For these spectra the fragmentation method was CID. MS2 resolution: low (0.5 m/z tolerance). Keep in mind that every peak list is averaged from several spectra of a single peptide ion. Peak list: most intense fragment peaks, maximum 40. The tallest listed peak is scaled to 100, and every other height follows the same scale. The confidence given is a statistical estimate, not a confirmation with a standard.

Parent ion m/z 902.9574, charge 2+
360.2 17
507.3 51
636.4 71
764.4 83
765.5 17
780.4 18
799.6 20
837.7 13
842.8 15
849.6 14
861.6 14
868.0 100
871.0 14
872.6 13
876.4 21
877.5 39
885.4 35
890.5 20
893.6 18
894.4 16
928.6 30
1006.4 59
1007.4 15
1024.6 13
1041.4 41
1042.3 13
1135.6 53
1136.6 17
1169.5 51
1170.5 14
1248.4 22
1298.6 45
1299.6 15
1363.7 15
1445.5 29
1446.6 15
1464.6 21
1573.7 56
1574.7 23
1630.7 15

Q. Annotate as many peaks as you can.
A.
mz,ion
360.2,y3
507.3,y4
636.4,y5
764.4,y6
877.5,y7
1006.4,y8
1135.6,y9
1248.4,y10
1363.7,y11
1464.6,y12
799.6,b7
928.6,b8
1041.4,b9
1169.5,b10
1298.6,b11
1445.5,b12
1573.7,b13
1630.7,b14
780.4,y13-H2O²⁺
1024.6,b9-NH3
765.5,y6 M+1
1007.4,y8 M+1
1042.3,b9 M+1
1136.6,y9 M+1
1170.5,b10 M+1
1299.6,b11 M+1
1446.6,b12 M+1
1574.7,b13 M+1

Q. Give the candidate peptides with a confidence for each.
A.
  INITDLEELQEFQGR: firm

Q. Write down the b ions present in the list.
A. b7, b8, b9, b10, b11, b12, b13 and b14.

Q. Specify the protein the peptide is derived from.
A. Pre-mRNA-splicing factor cwf4 (cwf4, P87312), residues 40 to 54.